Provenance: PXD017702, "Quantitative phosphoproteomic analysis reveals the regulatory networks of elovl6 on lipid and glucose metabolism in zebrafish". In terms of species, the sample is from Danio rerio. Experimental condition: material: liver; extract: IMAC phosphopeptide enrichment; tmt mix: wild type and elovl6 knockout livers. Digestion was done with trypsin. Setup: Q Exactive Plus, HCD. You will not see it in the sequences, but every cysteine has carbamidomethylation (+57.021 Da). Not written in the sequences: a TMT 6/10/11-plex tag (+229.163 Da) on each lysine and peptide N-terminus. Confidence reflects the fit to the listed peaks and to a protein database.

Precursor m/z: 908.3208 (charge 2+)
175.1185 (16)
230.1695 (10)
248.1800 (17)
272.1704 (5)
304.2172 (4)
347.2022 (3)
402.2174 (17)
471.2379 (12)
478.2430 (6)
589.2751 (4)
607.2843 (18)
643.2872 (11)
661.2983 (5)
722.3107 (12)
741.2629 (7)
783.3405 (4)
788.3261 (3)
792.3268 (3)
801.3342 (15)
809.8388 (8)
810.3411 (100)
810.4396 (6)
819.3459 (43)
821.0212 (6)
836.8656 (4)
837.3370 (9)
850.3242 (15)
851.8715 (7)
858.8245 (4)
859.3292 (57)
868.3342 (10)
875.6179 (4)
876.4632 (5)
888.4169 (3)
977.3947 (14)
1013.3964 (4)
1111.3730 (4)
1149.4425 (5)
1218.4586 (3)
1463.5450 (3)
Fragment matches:
y1	175.1185
y3	347.2022
y4	478.2430
y5	607.2843
y6	722.3107
y7	837.3370
b2	402.2174
b5	741.2629
y5-H2O	589.2751
y9-H3PO4	977.3947
y11-H3PO4	1149.4425
b3-H3PO4	471.2379
b5-H3PO4	643.2872
b9-H3PO4	1111.3730
prec-H3PO4^2+	859.3292
tag ion	230.1695
Potential peptides:
1. GDS[Phospho]GDGT[Phospho]DDEMTAR (0.99)
Modified residues: phosphorylation on S3 and phosphorylation on T7; Formula: C60[13C]4H105N18[15N]O36P2S; Calculated mass: 1814.6270 Da; Precursor mass error: +0.0 ppm; Bonds covered: 8 of 13; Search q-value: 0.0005; Protein: Phosphoinositide phospholipase C (plce1, A0A8M9PWG9); Residues: 1053-1066; Taxon: Danio rerio